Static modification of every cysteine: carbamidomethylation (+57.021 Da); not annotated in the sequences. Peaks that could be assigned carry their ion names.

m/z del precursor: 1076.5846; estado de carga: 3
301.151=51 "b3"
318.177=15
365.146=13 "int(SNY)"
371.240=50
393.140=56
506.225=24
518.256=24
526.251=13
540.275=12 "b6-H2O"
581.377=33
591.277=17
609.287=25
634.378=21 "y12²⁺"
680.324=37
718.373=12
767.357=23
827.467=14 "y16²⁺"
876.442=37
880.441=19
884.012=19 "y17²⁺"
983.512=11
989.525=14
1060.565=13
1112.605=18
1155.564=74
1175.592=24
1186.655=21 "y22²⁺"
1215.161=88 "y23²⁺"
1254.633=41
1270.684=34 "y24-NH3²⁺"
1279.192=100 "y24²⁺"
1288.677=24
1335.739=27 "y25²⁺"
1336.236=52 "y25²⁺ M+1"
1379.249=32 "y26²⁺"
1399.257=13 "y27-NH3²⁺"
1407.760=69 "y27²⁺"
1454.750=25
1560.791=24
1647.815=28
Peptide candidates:
  SVNLGSIQGSNYQILSGLEPGDRVITAGLLR: probable
Elemental formula: C140H235N41O46; Calculated mass: 3226.7310 Da; Precursor error: +0.3 ppm; Explained intensity: 45%; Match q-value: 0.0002; Protein: Sll1053 protein (sll1053, P72647); Residues: 470-500

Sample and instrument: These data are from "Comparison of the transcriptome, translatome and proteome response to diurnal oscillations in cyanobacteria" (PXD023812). Sample source (organism): Synechocystis sp. PCC 6803 substr. GT-I. Sample details: strain: PCC 6803 substrain GT-I; material: cells; medium: BG-11; setting: turbidostat photobioreactor, artificial day-night light regime, 7% CO2. The proteins were cleaved with trypsin. Fragment spectra were generated by HCD and measured on Q Exactive HF.